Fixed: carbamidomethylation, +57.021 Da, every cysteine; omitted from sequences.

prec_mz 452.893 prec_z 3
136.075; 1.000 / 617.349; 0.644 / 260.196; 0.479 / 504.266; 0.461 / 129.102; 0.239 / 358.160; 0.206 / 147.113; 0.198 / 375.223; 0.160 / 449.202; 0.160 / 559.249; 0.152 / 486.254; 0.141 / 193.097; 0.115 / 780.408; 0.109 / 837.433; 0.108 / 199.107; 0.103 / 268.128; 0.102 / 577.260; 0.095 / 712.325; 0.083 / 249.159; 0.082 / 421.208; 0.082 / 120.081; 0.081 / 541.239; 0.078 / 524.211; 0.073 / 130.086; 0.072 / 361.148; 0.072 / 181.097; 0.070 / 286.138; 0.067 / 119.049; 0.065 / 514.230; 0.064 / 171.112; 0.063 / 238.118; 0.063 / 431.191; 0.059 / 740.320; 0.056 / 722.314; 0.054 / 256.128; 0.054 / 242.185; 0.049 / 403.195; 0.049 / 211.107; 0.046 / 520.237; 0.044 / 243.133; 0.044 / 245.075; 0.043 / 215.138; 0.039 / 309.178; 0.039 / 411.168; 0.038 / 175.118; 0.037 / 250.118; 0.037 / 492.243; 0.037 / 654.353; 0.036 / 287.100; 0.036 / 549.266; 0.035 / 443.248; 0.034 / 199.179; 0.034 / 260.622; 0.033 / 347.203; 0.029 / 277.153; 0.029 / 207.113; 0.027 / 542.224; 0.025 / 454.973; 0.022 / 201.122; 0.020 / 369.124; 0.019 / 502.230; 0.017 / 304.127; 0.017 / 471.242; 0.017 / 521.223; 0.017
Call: PTSYAGYIEDLK
Match probability: 0.99
PTMs: none
Chemical formula: C62H93N13O21
Intensity explained: 82%
Bonds covered: 10 of 11
Source protein: Sodium/potassium-transporting ATPase subunit beta-3 (ATP1B3, P54709)
Protein positions: 100-111
Species: Homo sapiens
Measured neutral mass: 1355.657 Da
Labelled peaks:
ion	m/z
y1-H2O	129.102
y1-NH3	130.086
Y immonium	136.075
y1	147.113
a2	171.112
b2-H2O	181.097
b2	199.107
internal-IE-CO	215.138
y2-H2O	242.185
internal-IE	243.133
internal-ED	245.075
internal-YI-CO	249.159
y2	260.196
b3-H2O	268.128
internal-YI	277.153
b3	286.138
y5++	309.178
internal-IED	358.160
y3	375.223
a4	421.208
b4-H2O	431.191
b4	449.202
internal-IEDL	471.242
y4-H2O	486.254
a5	492.243
b5-H2O	502.230
y4	504.266
b5	520.237
internal-YIED	521.223
a6	549.266
b6-H2O	559.249
b6	577.260
y5	617.349
a7	712.325
b7-H2O	722.314
b7	740.320
y6	780.408
y7	837.433

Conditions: The sample analysed here came from Homo sapiens. Peptides were fragmented with HCD.